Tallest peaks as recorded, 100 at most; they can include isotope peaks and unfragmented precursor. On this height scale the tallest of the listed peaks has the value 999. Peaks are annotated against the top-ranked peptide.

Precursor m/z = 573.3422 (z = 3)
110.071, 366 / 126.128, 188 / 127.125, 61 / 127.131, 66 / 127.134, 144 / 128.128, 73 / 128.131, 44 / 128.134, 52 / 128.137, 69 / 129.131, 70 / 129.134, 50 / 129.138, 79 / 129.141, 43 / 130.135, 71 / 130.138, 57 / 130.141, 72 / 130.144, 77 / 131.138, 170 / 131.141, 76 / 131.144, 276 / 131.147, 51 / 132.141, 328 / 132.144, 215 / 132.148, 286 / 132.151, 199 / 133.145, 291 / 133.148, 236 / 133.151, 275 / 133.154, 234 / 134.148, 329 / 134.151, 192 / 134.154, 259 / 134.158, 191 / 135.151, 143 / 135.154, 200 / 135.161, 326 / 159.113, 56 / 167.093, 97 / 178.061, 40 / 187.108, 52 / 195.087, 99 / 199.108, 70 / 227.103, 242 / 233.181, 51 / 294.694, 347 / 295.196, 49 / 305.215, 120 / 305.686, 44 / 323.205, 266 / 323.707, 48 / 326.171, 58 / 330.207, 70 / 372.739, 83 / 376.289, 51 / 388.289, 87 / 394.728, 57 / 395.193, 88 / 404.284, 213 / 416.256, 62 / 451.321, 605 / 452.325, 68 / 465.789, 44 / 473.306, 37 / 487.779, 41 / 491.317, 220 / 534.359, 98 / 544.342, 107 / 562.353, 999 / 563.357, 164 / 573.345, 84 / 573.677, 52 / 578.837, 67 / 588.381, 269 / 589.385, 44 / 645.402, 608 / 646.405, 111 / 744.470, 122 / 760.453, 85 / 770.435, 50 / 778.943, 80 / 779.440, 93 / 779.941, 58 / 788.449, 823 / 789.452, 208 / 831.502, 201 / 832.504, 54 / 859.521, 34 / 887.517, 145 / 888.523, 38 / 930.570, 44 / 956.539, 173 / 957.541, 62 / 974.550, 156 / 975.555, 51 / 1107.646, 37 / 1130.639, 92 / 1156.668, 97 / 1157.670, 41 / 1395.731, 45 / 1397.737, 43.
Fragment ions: 451.321 -> y1 +K[TMTpro] | 588.381 -> y2 +H | 294.694 -> y2²⁺ | 645.402 -> y3 +G | 323.205 -> y3²⁺ | 744.470 -> y4 +V | 372.739 -> y4²⁺ | 831.502 -> y5 +S | 416.256 -> y5²⁺ | 930.570 -> y6 +V | 465.789 -> y6²⁺ | 1156.668 -> y8 +PE | 578.837 -> y8²⁺ | 404.284 -> b1 +[TMTpro]-V | 491.317 -> b2 +S | 562.353 -> b3 +A | 788.449 -> b5 +PE | 887.517 -> b6 +V | 974.550 -> b7 +S | 1130.639 -> b9 +VG | 473.306 -> b2-H2O | 544.342 -> b3-H2O | 770.435 -> b5-H2O | 956.539 -> b7-H2O | 376.289 -> a1 | 534.359 -> a3 | 760.453 -> a5 | 859.521 -> a6 | 573.345 -> prec³⁺ | 159.113 -> int. VS-CO | 167.093 -> int. GH-CO | 187.108 -> int. VS | 195.087 -> int. GH | 199.108 -> int. PE-CO | 227.103 -> int. PE | 326.171 -> int. PEV | 110.071 -> imm(H) | 305.215 -> intact tag | 126.128 -> reporter ion | 127.125 -> reporter ion | 127.131 -> reporter ion | 127.134 -> reporter ion | 128.128 -> reporter ion | 128.131 -> reporter ion | 128.134 -> reporter ion | 128.137 -> reporter ion | 129.131 -> reporter ion | 129.134 -> reporter ion | 129.138 -> reporter ion | 129.141 -> reporter ion | 130.135 -> reporter ion | 130.138 -> reporter ion | 130.141 -> reporter ion | 130.144 -> reporter ion | 131.138 -> reporter ion | 131.141 -> reporter ion | 131.144 -> reporter ion | 131.147 -> reporter ion | 132.141 -> reporter ion | 132.144 -> reporter ion | 132.148 -> reporter ion | 132.151 -> reporter ion | 133.145 -> reporter ion | 133.148 -> reporter ion | 133.151 -> reporter ion | 133.154 -> reporter ion | 134.148 -> reporter ion | 134.151 -> reporter ion | 134.154 -> reporter ion | 134.158 -> reporter ion | 135.151 -> reporter ion | 135.154 -> reporter ion | 135.161 -> reporter ion | 295.196 -> y2²⁺+i | 323.707 -> y3²⁺+i | 452.325 -> y1+i | 563.357 -> b3+i | 573.677 -> prec³⁺+i | 589.385 -> y2+i | 646.405 -> y3+i | 789.452 -> b5+i | 832.504 -> y5+i | 888.523 -> b6+i | 957.541 -> b7-H2O+i | 975.555 -> b7+i | 1157.670 -> y8+i
Leading candidate: [TMTpro]-VSAPEVSVGHK[TMTpro], 0.99
Modified residues: a TMTpro tag on the N-terminus and a TMTpro tag on K11; Calculated monoisotopic mass: 1717.0020 Da; Precursor mass error: +1.6 ppm; Share of listed intensity explained: 94%; Cleavages seen: 9 of 10; Species: Homo sapiens; Neutral mass: 1717.005 Da; Order taken from the database: P4-E5

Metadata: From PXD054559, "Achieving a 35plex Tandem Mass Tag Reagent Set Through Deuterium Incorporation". The biological source of the sample is Homo sapiens. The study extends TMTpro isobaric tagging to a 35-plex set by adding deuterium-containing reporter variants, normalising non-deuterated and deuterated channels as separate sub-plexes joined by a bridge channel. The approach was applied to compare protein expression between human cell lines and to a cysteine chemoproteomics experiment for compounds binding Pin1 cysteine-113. Sample conditions: material: cells. The digestion used trypsin. Fragmentation method: HCD.